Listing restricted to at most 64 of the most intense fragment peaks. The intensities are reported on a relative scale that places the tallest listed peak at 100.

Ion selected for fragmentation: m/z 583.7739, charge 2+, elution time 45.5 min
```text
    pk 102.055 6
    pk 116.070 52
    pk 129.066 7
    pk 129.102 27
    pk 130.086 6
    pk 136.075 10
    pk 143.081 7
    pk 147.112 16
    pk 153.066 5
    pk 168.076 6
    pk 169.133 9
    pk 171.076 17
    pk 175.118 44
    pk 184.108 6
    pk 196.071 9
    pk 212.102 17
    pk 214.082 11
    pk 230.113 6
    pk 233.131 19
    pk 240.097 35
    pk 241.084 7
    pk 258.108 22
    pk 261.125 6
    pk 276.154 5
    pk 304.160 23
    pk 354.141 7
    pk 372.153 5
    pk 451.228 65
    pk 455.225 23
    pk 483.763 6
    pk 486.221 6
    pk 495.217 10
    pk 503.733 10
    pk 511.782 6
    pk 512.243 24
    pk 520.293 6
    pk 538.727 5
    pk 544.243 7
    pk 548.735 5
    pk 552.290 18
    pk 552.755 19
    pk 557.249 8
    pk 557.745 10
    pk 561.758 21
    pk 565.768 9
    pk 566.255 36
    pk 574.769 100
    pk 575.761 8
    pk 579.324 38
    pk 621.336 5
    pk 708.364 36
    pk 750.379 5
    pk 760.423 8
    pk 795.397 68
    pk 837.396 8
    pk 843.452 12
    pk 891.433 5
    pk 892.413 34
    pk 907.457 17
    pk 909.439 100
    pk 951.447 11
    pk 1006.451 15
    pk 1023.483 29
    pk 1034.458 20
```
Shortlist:
1. [+42.0106]-TNNSEKFER - 99%
Modified residues: acetylation on the N-terminus
Bonds covered: 8 of 8
Species: Homo sapiens
Observed mass: 1165.533 Da
Fragment assignments: 574.769 prec-18(2+), 909.439 y7, 795.397 y6, 451.228 y3, 116.070 a1, 175.118 y1, 579.324 y4, 708.364 y5, 240.097 b2-18, 892.413 y7-17, 1023.483 y8, 512.243 y8(2+), 455.225 y7(2+), 304.160 y2, 258.108 b2, 1006.451 y8-17, 503.733 y8-17(2+), 241.084 b2-17, 354.141 b3-18, 230.113 a2, 102.055 immonium E, 372.153 b3, 891.433 y7-18

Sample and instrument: In terms of species, the sample is from Homo sapiens. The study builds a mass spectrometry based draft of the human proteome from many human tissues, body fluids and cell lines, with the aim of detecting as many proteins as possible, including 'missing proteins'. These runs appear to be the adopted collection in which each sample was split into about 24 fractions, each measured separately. Digested with trypsin. The experiment used HCD for fragmentation.